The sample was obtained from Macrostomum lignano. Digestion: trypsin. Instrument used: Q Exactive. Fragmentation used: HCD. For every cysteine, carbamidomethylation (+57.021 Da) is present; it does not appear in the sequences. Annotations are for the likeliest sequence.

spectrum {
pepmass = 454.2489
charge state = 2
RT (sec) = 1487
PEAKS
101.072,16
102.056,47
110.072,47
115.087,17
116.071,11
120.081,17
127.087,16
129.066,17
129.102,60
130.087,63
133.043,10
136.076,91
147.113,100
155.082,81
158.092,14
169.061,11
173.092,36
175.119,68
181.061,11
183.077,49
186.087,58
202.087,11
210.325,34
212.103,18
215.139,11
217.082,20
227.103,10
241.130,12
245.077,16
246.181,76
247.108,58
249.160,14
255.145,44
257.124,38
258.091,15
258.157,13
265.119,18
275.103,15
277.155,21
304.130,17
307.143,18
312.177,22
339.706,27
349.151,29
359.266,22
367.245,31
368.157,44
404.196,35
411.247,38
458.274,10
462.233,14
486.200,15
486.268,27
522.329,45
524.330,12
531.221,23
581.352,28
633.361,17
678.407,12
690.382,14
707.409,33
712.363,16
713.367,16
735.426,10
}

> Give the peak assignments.
147.113 = y(1) +K, 246.181 = y(2) +V, 359.266 = y(3) +I, 522.329 = y(4) +Y, 707.409 = y(6) +GQ, 129.102 = y(1)-H2O, 130.087 = y(1)-NH3, 633.361 = y(5)-NH3, 690.382 = y(6)-NH3, 183.077 = b(2)-H2O, 368.157 = b(4)-H2O, 531.221 = b(5)-H2O, 102.056 = a(1), 173.092 = a(2), 257.124 = internal-AGQ, 349.151 = internal-GQY, 462.233 = internal-GQYI, 101.072 = Imm-Q, 136.076 = Imm-Y

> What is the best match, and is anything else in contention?
* EAGQYIVK: high